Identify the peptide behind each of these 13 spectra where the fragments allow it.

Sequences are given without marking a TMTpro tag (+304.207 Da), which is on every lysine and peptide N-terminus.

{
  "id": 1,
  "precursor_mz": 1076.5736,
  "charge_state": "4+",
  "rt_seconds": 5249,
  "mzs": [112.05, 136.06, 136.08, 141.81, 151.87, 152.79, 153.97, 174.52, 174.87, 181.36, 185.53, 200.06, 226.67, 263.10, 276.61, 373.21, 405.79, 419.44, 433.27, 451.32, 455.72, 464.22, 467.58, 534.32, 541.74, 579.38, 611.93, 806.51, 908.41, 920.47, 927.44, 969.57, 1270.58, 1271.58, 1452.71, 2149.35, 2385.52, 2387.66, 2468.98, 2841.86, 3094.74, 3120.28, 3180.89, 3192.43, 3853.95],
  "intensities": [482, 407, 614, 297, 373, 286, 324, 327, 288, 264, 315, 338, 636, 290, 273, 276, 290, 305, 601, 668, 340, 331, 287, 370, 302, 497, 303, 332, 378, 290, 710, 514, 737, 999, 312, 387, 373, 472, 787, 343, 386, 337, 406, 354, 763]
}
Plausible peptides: {"QTYDDIDDVVIPAPIQQVVTGQSGLFTQYNIQK as its M+1 isotope": "75%", "anything else": "25%"}
Observed mass: 4302.265 Da (M+1 peak)
Explained peaks:
451.32  y_1
579.38  y_2
806.51  y_4
969.57  y_5
433.27  b_1
534.32  b_2
927.44  b_5
1270.58  b_8
136.08  Y immonium
1271.58  b_8 isotope

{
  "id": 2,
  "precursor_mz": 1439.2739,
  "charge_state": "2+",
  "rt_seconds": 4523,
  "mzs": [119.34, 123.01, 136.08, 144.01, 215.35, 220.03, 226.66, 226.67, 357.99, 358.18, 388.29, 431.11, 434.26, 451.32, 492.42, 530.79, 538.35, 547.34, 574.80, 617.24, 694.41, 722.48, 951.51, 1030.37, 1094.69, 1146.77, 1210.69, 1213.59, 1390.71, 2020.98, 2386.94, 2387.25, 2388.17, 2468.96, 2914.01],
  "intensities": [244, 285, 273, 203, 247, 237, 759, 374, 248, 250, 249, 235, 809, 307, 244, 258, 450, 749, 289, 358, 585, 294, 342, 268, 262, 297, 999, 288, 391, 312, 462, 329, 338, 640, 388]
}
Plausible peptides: {"ELFQEM[Oxidation]NIELVPPYMIASK as its M+1 isotope": "60%", "ELFQEM[Oxidation]N[Deamidated]IELVPPYMIASK": "30%"}
Deamidation and a 13C precursor both add about 1 Da.
Protein match: Actin-like protein 6A (ACTL6A, O96019) | Location: 208-226 | Observed mass: 2876.533 Da (M+1 peak)
Explained peaks (top candidate):
451.32  y_1
538.35  y_2
722.48  y_4
1210.69  y_8
434.26  b_1
547.34  b_2
694.41  b_3
951.51  b_5
1390.71  b_9-CH4SO
358.18  int PPY
136.08  Y immonium

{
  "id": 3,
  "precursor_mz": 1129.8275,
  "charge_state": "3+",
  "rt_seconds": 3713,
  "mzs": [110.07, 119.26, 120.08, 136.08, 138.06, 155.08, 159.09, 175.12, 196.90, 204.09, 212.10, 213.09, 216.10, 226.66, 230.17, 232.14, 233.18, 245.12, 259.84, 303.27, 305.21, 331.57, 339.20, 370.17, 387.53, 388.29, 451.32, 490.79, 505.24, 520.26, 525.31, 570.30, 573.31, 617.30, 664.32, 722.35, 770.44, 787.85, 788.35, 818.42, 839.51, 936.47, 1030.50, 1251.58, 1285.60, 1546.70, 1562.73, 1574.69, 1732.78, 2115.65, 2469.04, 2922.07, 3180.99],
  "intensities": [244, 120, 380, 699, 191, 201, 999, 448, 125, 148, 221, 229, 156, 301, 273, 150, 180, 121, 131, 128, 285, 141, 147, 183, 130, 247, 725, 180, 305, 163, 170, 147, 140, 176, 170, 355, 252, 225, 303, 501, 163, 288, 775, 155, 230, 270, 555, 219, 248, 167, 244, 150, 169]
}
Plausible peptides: {"TRDGSDYEGWCWPGSAGYPDFTNPTM[Oxidation]R as its M+1 isotope": "70%", "TRDGSDYEGWCWPGSAGYPDFTN[Deamidated]PTM[Oxidation]R": "15%", "anything else": "15%"}
Deamidation and a 13C precursor both add about 1 Da.
Protein match: Neutral alpha-glucosidase AB (GANAB, Q14697) | Location: 492-518 | Observed mass: 3386.461 Da (M+1 peak)
Explained peaks (top candidate):
175.12  y_1
212.10  y_3^2+
520.26  y_4
339.20  b_3^2+
936.47  b_6
1285.60  b_9
1574.69  b_11
787.85  b_11^2+
570.30  y_5-CH4SO
818.42  y_7-CH4SO
1030.50  y_9-CH4SO
1562.73  y_15-CH4SO
1546.70  a_11
216.10  int GSA
370.17  int PGSAG
120.08  F immonium
136.08  Y immonium
159.09  W immonium
305.21  intact tag
788.35  b_11^2+ isotope

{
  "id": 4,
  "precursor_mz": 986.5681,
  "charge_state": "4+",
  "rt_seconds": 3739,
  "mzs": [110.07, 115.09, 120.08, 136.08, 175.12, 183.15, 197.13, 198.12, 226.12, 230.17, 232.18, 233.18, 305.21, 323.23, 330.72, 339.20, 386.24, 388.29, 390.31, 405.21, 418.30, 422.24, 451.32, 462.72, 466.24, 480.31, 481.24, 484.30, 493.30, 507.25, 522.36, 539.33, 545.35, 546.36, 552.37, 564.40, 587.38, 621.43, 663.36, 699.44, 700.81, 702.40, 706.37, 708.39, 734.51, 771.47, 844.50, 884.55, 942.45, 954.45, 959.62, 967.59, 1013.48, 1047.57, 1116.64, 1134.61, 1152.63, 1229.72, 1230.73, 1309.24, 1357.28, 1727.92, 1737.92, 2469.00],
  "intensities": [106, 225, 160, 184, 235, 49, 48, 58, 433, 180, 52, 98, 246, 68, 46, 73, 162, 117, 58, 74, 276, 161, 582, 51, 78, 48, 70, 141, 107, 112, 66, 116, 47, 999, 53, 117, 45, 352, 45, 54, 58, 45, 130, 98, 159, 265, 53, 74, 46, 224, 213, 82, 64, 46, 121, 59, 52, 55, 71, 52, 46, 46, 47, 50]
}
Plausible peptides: {"LQPQITMIPPSAQPPRTQTPPLGQTPQLGLK as its M+1 isotope": "85%", "anything else": "15%"}
Protein match: Eukaryotic translation initiation factor 4 gamma 2 (EIF4G2, P78344) | Location: 490-520 | Observed mass: 3942.243 Da (M+1 peak) | Order not fixed by the main ion series: P3-Q4, T6-M7, P9-T25, P26-Q27
Explained peaks:
451.32  y_1
564.40  y_2
621.43  y_3
734.51  y_4
959.62  y_6
480.31  y_6^2+
1357.28  y_23^2+
418.30  b_1
546.36  b_2
771.47  b_4
884.55  b_5
1116.64  b_7
1229.72  b_8
967.59  b_6-H2O
390.31  a_1
198.12  int QP-CO
226.12  int QP
339.20  int PQI
481.24  int PPSAQ
305.21  intact tag
1230.73  b_8 isotope

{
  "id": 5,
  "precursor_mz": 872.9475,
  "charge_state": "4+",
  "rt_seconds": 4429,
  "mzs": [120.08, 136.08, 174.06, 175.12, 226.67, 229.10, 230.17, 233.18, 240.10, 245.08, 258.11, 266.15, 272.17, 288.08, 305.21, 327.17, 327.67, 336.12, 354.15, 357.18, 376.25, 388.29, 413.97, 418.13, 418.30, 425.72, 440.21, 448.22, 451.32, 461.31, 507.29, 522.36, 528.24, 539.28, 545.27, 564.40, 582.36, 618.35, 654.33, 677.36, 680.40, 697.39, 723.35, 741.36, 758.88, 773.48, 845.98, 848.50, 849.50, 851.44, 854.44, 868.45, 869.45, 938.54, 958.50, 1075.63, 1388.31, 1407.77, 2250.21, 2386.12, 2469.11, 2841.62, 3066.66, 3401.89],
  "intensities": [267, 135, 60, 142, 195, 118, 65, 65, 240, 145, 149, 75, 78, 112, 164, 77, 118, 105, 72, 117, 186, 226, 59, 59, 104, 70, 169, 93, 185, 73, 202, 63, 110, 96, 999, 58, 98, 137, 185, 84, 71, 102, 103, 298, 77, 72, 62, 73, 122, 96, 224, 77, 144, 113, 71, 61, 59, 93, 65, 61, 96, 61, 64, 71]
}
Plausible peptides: {"AMM[Oxidation]SINGDEDSAAALGLLYDYYKVPR as its M+1 isotope": "65%", "AMM[Oxidation]SIN[Deamidated]GDEDSAAALGLLYDYYKVPR": "25%"}
Deamidation and a 13C precursor both add about 1 Da.
Observed mass: 3487.761 Da (M+1 peak)
Explained peaks (top candidate):
175.12  y_1
272.17  y_2
1407.77  y_8
845.98  y_11^2+
376.25  b_1
507.29  b_2
654.33  b_3
741.36  b_4
854.44  b_5
677.36  b_4-CH4SO
723.35  b_4-H2O
868.45  precursor-NH3^4+
136.08  Y immonium
305.21  intact tag

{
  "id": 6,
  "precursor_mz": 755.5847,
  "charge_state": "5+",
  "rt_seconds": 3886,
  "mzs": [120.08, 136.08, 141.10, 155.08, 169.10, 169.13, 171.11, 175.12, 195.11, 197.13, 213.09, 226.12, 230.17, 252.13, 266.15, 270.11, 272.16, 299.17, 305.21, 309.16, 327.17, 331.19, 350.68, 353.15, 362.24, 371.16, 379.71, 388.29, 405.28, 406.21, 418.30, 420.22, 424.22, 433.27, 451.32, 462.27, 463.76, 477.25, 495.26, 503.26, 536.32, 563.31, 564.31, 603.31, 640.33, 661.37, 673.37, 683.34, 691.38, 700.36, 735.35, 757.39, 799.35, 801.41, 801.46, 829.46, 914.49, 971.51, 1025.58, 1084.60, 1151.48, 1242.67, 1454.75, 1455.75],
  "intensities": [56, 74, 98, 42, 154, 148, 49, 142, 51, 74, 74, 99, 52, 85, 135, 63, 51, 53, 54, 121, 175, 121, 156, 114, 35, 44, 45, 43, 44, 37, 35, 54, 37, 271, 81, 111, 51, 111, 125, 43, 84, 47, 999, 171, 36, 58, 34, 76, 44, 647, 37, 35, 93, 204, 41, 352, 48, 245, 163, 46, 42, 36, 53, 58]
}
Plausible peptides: {"GAMPPAPVPAGTPAPPGPATMM[Oxidation]PDGTLGLTPPTTER as its M+2 isotope": "45%", "GAMPPAPVPAGTPAPPGPATM[Oxidation]MPDGTLGLTPPTTER as its M+2 isotope": "40%"}
The peaks do not settle the modification site.
Protein match: Non-POU domain-containing octamer-binding protein (NONO, Q15233) | Location: 399-434 | Observed mass: 3772.887 Da (M+2 peak)
Explained peaks (top candidate):
175.12  y_1
603.31  y_5
700.36  y_6
350.68  y_6^2+
801.41  y_7
914.49  y_8
971.51  y_9
1084.60  y_10
1242.67  y_12
1454.75  y_14
362.24  b_1
433.27  b_2
564.31  b_3
661.37  b_4
829.46  b_6
1025.58  b_8
683.34  y_6-NH3
405.28  a_2
536.32  a_3
801.46  a_6
141.10  int PA-CO
155.08  int PG
169.10  int PA
169.13  int PV-CO
171.11  int LG
195.11  int PP
197.13  int PV
213.09  int PD
226.12  int PAG
252.13  int PPG
266.15  int PPA
270.11  int PDG
272.16  int GTL
327.17  int PAGT
371.16  int PDGT
420.22  int PAPPG
424.22  int PAGTP
462.27  int PPAPV
495.26  int PAGTPA
305.21  intact tag
1455.75  y_14 isotope

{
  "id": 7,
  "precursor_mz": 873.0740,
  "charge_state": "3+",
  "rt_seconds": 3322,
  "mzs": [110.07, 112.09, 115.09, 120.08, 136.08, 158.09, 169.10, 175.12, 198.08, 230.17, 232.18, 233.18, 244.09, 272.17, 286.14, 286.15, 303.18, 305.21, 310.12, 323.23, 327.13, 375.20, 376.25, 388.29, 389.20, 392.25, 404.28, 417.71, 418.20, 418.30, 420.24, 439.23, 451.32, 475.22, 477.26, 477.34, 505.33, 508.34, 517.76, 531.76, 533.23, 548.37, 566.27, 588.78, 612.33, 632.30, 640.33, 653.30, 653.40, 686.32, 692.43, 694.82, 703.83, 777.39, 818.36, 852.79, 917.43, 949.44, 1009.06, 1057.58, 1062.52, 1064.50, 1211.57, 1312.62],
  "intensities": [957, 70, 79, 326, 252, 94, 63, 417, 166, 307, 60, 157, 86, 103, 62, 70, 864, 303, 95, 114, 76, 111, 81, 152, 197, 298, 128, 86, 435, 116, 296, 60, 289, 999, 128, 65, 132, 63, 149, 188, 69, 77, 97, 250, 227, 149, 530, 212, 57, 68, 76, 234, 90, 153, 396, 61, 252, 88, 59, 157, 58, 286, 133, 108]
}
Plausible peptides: {"N[Deamidated]GYHGDLNETFFVGEVDDGAR": "99%"}
Protein match: Methionine aminopeptidase 1 (METAP1, P53582) | Location: 226-246 | Observed mass: 2616.200 Da | Order not fixed by the main ion series: G14-E15, G19-A20
Explained peaks:
175.12  y_1
303.18  y_3
418.20  y_4
533.23  y_5
632.30  y_6
818.36  y_8
917.43  y_9
1064.50  y_10
1211.57  y_11
1312.62  y_12
420.24  b_1
477.26  b_2
640.33  b_3
777.39  b_4
389.20  b_4^2+
417.71  b_5^2+
949.44  b_6
475.22  b_6^2+
1062.52  b_7
531.76  b_7^2+
588.78  b_8^2+
653.30  b_9^2+
703.83  b_10^2+
158.09  y_1-NH3
286.15  y_3-NH3
694.82  b_10-H2O^2+
392.25  a_1
612.33  a_3
244.09  int NE
286.14  int GDL
310.12  int HGD
110.07  H immonium
112.09  R-NH3 immonium
120.08  F immonium
136.08  Y immonium
305.21  intact tag

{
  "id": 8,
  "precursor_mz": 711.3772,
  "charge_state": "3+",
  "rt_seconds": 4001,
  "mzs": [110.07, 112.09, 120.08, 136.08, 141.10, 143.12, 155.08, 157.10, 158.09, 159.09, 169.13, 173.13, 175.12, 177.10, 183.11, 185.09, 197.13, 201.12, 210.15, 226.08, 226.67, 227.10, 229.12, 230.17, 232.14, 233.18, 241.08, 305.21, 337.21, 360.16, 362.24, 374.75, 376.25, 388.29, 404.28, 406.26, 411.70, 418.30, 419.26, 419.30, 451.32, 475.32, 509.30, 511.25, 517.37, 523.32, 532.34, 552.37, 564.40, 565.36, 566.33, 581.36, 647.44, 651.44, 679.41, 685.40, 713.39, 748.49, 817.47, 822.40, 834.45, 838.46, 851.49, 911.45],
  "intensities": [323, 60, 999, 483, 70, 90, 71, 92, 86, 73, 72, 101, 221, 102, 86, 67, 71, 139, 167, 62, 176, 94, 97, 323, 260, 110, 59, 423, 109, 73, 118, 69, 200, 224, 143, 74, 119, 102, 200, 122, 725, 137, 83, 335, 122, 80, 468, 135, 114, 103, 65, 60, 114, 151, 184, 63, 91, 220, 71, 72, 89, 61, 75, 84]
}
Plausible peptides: {"AC[Dioxidation]LDTAVENMPSLK": "90%"}
Protein match: Fatty acid synthase (FASN, P49327) | Location: 1226-1239 | Observed mass: 2131.110 Da | Order not fixed by the main ion series: L3-A6, V7-M10
Explained peaks:
451.32  y_1
564.40  y_2
651.44  y_3
748.49  y_4
374.75  y_4^2+
376.25  b_1
511.25  b_2
911.45  b_6
822.40  b_5-H2O
305.21  intact tag

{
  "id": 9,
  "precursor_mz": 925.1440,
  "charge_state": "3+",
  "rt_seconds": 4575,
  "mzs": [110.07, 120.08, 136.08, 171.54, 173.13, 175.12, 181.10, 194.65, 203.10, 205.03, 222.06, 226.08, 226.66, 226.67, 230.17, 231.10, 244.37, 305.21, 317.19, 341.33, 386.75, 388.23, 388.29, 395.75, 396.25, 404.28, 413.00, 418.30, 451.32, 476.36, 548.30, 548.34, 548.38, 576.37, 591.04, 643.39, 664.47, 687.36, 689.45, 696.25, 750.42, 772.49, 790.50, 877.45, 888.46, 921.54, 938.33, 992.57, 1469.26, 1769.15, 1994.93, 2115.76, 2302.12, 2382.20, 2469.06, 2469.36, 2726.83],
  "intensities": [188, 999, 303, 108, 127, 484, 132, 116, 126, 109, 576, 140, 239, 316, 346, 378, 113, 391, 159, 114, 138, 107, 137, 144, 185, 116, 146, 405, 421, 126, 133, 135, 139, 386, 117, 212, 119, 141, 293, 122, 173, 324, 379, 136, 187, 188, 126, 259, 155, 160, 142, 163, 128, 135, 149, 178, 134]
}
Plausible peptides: {"LSAITMALQYGSESEEDAALAAAR as its M+1 isotope": "90%"}
Protein match: Protein polybromo-1 (PBRM1, Q86U86) | Location: 342-365 | Observed mass: 2772.410 Da (M+1 peak) | Order not fixed by the main ion series: S2-A3, L8-D17, A18-L20
Explained peaks:
175.12  y_1
317.19  y_3
388.23  y_4
643.39  y_7
418.30  b_1
576.37  b_3
689.45  b_4
790.50  b_5
921.54  b_6
992.57  b_7
772.49  b_5-H2O
548.38  a_3
136.08  Y immonium
305.21  intact tag

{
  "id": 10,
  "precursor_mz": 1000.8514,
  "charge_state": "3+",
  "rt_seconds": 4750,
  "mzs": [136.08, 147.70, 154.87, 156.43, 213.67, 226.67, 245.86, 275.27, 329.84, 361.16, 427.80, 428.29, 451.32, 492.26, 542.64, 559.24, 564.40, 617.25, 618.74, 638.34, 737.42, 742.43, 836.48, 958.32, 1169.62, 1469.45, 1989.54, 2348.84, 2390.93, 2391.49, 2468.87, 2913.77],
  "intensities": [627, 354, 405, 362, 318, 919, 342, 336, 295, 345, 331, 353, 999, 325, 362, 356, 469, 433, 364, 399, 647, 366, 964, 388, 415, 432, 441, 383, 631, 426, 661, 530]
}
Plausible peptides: {"GFEVVYMTEPIDEYCVQQLK as its M+1 isotope": "85%", "anything else": "15%"}
Observed mass: 2999.532 Da (M+1 peak) | Order not fixed by the main ion series: G1-E3, Y6-Q18
Explained peaks:
451.32  y_1
564.40  y_2
638.34  b_3
737.42  b_4
836.48  b_5
136.08  Y immonium

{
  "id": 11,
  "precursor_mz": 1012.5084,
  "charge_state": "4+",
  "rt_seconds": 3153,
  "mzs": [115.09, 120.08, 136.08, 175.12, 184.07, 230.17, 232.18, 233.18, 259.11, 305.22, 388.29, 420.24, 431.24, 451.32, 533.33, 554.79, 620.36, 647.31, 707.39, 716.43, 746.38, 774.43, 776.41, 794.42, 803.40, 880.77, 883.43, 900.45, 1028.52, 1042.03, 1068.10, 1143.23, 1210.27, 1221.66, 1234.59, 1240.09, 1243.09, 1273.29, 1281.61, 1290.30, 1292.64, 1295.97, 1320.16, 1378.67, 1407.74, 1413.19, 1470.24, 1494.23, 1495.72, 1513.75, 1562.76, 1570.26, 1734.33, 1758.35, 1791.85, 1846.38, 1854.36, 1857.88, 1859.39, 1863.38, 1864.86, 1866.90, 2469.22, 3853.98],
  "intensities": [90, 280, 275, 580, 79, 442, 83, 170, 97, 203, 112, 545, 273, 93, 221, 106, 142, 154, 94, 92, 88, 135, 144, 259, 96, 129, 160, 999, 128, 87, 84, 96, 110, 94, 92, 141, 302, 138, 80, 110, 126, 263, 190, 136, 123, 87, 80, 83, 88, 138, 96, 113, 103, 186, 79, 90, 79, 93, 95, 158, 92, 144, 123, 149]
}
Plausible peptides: {"DISSSLNSLADSNAREFEEESKQPGVSEQQR as its M+1 isotope": "90%"}
Protein match: Metastasis-associated protein MTA2 (MTA2, O94776) | Location: 50-80 | Observed mass: 4046.004 Da (M+1 peak) | Order not fixed by the main ion series: N7-L9, A10-D11, S12-E20, S21-K22, S27-E28
Explained peaks:
175.12  y_1
431.24  y_3
647.31  y_5
746.38  y_6
803.40  y_7
900.45  y_8
1028.52  y_9
774.43  y_11^2+
1320.16  y_20^2+
1413.19  y_22^2+
1570.26  y_25^2+
420.24  b_1
533.33  b_2
620.36  b_3
707.39  b_4
794.42  b_5
1221.66  b_9
1407.74  b_11
883.43  y_8-NH3
776.41  b_5-H2O
120.08  F immonium
305.22  intact tag

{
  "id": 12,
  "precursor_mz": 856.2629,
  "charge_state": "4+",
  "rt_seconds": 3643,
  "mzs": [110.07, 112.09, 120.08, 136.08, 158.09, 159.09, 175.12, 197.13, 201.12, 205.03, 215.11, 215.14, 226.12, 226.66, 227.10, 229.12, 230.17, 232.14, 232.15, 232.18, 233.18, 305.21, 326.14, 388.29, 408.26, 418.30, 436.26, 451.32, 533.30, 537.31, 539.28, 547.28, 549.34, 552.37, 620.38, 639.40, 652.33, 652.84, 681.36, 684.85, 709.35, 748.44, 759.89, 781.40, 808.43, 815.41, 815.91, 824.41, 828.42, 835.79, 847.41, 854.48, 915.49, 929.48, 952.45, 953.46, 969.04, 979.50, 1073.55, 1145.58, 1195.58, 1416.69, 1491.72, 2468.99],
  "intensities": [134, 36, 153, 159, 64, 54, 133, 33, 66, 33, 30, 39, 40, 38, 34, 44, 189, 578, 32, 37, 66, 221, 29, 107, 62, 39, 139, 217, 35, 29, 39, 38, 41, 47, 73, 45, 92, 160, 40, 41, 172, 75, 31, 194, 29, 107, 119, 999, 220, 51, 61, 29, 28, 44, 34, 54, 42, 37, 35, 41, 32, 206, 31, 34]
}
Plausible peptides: {"MLAQPLKDSDVEVYNIIKK as its M+1 isotope": "85%", "anything else": "15%"}
Protein match: Serine hydroxymethyltransferase, cytosolic (SHMT1, P34896) | Location: 21-39 | Observed mass: 3421.022 Da (M+1 peak) | Order not fixed by the main ion series: P5-D10, V11-K18
Explained peaks:
451.32  y_1
436.26  b_1
549.34  b_2
620.38  b_3
748.44  b_4
854.48  b_10^2+
408.26  a_1
136.08  Y immonium
305.21  intact tag

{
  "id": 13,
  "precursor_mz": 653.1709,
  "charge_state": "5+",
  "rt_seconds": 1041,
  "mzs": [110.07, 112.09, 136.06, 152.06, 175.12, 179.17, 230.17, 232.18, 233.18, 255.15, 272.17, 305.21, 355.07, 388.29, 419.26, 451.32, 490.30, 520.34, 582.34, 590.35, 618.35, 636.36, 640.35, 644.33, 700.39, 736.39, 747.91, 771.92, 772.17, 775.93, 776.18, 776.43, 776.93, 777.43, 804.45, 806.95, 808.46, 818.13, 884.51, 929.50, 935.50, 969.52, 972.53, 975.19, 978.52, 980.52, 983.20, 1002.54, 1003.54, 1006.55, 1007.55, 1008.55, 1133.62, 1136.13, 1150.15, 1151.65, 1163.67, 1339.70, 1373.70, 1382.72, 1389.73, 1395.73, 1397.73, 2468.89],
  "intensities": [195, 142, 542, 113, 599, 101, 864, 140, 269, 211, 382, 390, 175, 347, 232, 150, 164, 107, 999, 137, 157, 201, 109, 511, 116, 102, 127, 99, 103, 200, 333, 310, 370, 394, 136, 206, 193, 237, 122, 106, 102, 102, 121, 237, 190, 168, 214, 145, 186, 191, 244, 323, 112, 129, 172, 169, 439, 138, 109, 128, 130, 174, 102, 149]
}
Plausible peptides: {"NAQKSNQN[Deamidated]GKDSKPSSTPR": "75%", "NAQKSN[Deamidated]QNGKDSKPSSTPR": "15%"}
The peaks do not settle the modification site.
Protein match: Nucleophosmin (NPM1, P06748) | Location: 203-221 | Observed mass: 3260.818 Da
Explained peaks (top candidate):
175.12  y_1
272.17  y_2
644.33  y_6
1163.67  y_8
582.34  y_8^2+
884.51  y_11^2+
419.26  b_1
490.30  b_2
618.35  b_3
747.91  b_8^2+
776.43  b_9^2+
700.39  b_11^3+
255.15  y_2-NH3
112.09  R-NH3 immonium
305.21  intact tag
776.93  b_9^2+ isotope
777.43  b_9^2+ 2nd isotope

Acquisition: Sample origin: Homo sapiens. Recorded for this sample: strain: LNCaP; material: nuclear lysate. Enzyme used for proteolysis: trypsin. Instrument = Orbitrap Exploris 480; fragmentation = HCD.